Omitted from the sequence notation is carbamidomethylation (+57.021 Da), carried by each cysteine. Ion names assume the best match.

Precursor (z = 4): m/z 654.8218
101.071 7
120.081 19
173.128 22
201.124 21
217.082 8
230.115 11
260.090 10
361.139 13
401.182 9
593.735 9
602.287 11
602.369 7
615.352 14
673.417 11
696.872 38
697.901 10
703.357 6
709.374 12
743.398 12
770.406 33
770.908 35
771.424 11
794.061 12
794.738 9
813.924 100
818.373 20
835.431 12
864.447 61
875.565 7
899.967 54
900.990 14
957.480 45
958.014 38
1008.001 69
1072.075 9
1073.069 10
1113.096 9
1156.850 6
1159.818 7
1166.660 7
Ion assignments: 602.37 y5+, 615.35 y10++, 696.87 y11++, 770.41 y12++, 813.92 y13++, 864.45 y14++, 899.97 y15++, 957.48 y16++, 1008.00 y17++, 201.12 b2+, 602.29 b6+, 173.13 a2+, 217.08 int. DT, 230.12 int. TQ, 260.09 int. SGD, 361.14 int. SGDT, 101.07 immonium Q, 120.08 immonium F, 770.91 y12++ M+1
Sequences that fit:
  LSGDTQTDATSFYDRVWAAIRDK (90%)
Modified residues: none
Elemental formula: C114H174N32O39
Monoisotopic mass: 2615.2616 Da
Mass error: -1.3 ppm
Explained intensity: 71%
Cleavages seen: 10 of 22
Protein match: Glucosidase 2 subunit beta (PRKCSH, P14314)
Position in protein: 257-279
Organism: Homo sapiens
Precursor neutral mass: 2615.258 Da

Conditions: Biological source: Homo sapiens. The peptide ions were fragmented by HCD.